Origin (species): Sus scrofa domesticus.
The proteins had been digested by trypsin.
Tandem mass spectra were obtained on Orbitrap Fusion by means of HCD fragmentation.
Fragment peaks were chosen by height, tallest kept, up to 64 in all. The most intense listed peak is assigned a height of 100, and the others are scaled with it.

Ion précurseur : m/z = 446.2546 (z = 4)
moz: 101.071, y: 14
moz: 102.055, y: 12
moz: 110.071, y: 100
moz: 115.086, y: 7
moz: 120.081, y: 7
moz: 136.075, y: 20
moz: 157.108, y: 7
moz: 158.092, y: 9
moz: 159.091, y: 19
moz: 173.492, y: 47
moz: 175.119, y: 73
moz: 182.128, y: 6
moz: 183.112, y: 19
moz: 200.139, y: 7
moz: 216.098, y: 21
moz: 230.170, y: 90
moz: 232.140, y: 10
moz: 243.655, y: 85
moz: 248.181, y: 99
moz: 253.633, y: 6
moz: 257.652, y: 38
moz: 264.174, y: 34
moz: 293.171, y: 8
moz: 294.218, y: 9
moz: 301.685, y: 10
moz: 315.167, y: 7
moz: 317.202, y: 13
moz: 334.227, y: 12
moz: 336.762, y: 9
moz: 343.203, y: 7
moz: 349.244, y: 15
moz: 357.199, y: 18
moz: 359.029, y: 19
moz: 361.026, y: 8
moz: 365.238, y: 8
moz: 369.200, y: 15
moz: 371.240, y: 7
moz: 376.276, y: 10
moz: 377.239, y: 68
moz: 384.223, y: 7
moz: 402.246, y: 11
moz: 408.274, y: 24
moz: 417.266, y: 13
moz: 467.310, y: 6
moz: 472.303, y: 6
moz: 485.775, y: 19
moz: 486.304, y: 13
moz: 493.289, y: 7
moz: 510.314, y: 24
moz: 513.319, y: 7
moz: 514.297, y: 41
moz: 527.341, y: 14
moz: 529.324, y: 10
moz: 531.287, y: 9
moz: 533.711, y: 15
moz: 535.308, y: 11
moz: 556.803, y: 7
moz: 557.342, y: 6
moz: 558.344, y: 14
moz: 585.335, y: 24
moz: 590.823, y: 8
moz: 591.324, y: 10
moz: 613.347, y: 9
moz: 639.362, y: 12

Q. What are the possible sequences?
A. (+229.16)-FHAQVSQVEPVRR
P(correct): 99%

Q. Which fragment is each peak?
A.
mz,ion
101.07,Q immonium
102.06,E immonium
110.07,H immonium
120.08,F immonium
157.11,y1-H2O+
158.09,y1-NH3+
175.12,y1+
216.10,int. SQ
230.17,cleaved tag
257.65,b2++
264.17,y4++
293.17,b3++
315.17,int. QVS
349.24,a1+
357.20,b4++
377.24,b1+
485.78,y8++
486.30,a2+
510.31,y4-NH3+
514.30,b2+
527.34,y4+
535.31,y9++
557.34,a3+
585.34,b3+
590.82,y10-NH3++
591.32,y10-NH3++ 13C
639.36,y5-NH3+

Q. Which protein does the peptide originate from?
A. Hedgehog acyltransferase like (HHATL, A0A8D0W508), residues 264 to 276 (shared; other genes: 5).